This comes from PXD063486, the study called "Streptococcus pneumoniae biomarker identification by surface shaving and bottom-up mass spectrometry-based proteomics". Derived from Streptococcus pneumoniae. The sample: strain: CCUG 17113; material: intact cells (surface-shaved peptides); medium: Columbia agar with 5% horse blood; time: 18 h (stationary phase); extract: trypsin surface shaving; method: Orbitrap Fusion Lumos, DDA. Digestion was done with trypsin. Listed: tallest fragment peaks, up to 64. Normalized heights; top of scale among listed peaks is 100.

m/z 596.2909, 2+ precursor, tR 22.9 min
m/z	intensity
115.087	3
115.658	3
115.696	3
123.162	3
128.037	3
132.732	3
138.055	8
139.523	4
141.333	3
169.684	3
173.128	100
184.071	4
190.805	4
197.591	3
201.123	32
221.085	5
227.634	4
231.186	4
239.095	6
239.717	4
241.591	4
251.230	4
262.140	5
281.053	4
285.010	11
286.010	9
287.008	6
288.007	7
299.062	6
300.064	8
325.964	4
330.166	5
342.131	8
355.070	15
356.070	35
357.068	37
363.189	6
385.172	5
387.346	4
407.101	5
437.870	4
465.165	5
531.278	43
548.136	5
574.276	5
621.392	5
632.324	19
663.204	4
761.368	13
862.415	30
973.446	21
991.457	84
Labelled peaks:
262.140 y2 +DK
363.189 y3 +T
531.278 y5 +PA
632.324 y6 +T
761.368 y7 +E
862.415 y8 +T
991.457 y9 +E
201.123 b2 +TV
330.166 b3 +E
973.446 y9-H2O
173.128 a2
385.172 int. PATD
ID: TVETETPATDK
Reliability: 99%
Alternatives: none in contention
Modifications: none; Elemental formula: C49H82N12O22; Theoretical neutral mass: 1190.5667 Da; Error: +0.5 ppm; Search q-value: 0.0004; Neutral mass: 1190.567 Da